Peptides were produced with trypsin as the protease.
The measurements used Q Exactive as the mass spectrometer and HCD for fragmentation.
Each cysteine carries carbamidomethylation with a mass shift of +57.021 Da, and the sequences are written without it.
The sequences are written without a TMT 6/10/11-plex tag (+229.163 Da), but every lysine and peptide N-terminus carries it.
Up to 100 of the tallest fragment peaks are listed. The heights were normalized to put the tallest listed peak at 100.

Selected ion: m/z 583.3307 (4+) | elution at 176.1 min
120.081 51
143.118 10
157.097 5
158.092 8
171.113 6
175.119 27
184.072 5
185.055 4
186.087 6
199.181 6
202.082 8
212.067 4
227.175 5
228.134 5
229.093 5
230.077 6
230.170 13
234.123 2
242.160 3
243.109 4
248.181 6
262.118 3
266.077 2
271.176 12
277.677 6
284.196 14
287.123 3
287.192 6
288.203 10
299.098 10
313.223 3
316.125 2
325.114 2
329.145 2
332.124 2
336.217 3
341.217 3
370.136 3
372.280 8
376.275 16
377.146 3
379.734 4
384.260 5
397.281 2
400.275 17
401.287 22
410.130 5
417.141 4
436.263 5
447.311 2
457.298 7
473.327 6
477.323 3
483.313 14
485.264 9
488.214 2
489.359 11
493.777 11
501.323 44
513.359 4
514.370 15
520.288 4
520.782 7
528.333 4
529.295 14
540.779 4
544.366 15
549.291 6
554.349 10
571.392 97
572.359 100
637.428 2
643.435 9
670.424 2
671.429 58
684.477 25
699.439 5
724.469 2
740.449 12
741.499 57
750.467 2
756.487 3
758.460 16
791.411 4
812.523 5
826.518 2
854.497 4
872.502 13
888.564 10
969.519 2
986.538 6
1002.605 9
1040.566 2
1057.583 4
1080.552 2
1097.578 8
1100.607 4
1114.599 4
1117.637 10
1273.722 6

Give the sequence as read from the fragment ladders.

Precursor at m/z 583.3307 and 4+, hence neutral mass 2329.294 Da.

The y ions, taken from the C-terminus, build up from water plus a proton (19.018):
y1 175.119: +156.101 = R
y2 288.203: +113.084 = L/I
y3 401.287: +113.084 = L/I
y4 514.370: +113.083 = L/I
y5 571.392: +57.022 = G
y6 684.477: +113.085 = L/I
y7 741.499: +57.022 = G
y8 888.564: +147.065 = F
y9 1002.605: +114.041 = N
y10 1117.637: +115.032 = D
y 1273.722: +156.085 = a gap (could be R, or G + V, in either order)
Remainder from the last y ion to MH+: 1056.58 = residues left unassigned

From the N-terminus, the b series, with one proton (1.007) as its origin:
b1 287.192: +286.185 = G with the terminal +229.16
b2 400.275: +113.083 = L/I
b3 501.323: +101.048 = T
b4 572.359: +71.036 = A
b5 671.429: +99.070 = V
b6 758.460: +87.031 = S
b7 872.502: +114.042 = N
b8 986.538: +114.036 = N
b9 1057.583: +71.045 = A
b10 1114.599: +57.016 = G

b 1114.599 plus y 1117.637 differs from the neutral mass plus two protons by 99.07 = V

With a calculated mass of 2329.296 Da, GLTAVSNNAGVDNFGLGLLLR is the matched peptide. The mass differences alone cannot distinguish L from I.

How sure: near certain
Fragment ions: 120.08 is immonium F; 143.12 is internal AV-CO; 157.10 is internal GV; 158.09 is y1-NH3; 171.11 is internal AV; 175.12 is y1; 184.07 is internal SN-H2O; 186.09 is internal NA; 199.18 is internal LL-CO; 202.08 is internal SN; 227.18 is internal LL; 228.13 is internal AGV; 229.09 is internal NN; 230.08 is internal DN; 230.17 is intact tag; 234.12 is internal NF-CO; 243.11 is internal NAG; 262.12 is internal NF; 271.18 is y2-NH3; 284.20 is internal LGL; 287.19 is b1; 288.20 is y2; 316.13 is internal SNN; 329.15 is internal VDN; 341.22 is internal GLGL; 372.28 is a2; 377.15 is internal DNF; 384.26 is y3-NH3; 397.28 is internal LGLL; 400.28 is b2; 401.29 is y3; 473.33 is a3; 483.31 is b3-H2O; 501.32 is b3; 514.37 is y4; 544.37 is a4; 554.35 is b4-H2O; 571.39 is y5; 572.36 is b4; 643.44 is a5; 671.43 is b5; 684.48 is y6; 724.47 is y7-NH3; 740.45 is b6-H2O; 741.50 is y7; 758.46 is b6; 854.50 is b7-H2O; 872.50 is b7; 888.56 is y8; 969.52 is b8-NH3; 986.54 is b8; 1002.61 is y9; 1040.57 is b9-NH3; 1057.58 is b9; 1097.58 is b10-NH3; 1100.61 is y10-NH3; 1114.60 is b10; 1117.64 is y10; 1273.72 is y12